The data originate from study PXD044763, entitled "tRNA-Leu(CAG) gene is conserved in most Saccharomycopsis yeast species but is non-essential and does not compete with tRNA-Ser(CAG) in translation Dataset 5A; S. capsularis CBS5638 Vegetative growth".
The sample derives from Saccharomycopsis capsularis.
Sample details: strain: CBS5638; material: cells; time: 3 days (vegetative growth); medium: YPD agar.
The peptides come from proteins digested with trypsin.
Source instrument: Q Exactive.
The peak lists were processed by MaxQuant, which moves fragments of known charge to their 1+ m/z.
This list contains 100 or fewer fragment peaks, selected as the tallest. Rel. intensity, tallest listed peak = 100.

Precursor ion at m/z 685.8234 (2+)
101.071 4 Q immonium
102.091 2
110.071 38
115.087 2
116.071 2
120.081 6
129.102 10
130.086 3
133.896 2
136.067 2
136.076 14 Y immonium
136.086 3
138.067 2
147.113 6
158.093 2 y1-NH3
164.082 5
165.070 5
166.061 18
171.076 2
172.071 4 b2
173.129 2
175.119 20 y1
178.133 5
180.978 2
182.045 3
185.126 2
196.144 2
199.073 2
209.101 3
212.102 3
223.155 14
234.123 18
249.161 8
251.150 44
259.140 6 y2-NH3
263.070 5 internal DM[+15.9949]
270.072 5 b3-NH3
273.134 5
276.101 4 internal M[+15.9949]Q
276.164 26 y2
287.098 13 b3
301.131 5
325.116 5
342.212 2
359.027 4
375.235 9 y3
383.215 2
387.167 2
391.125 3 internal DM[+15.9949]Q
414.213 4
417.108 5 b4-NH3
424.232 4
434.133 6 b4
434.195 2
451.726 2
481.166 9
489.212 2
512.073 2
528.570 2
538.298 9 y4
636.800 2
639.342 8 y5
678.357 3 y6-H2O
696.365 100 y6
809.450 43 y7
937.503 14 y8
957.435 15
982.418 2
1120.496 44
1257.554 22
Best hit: GNDM[+15.9949]QIGTYVTR (99%)
Modified residues: oxidation on M4
Elemental formula: C56H91N17O21S
Monoisotopic mass: 1369.6296 Da
Cleavages seen: 10 of 11
Precursor neutral mass: 1369.632 Da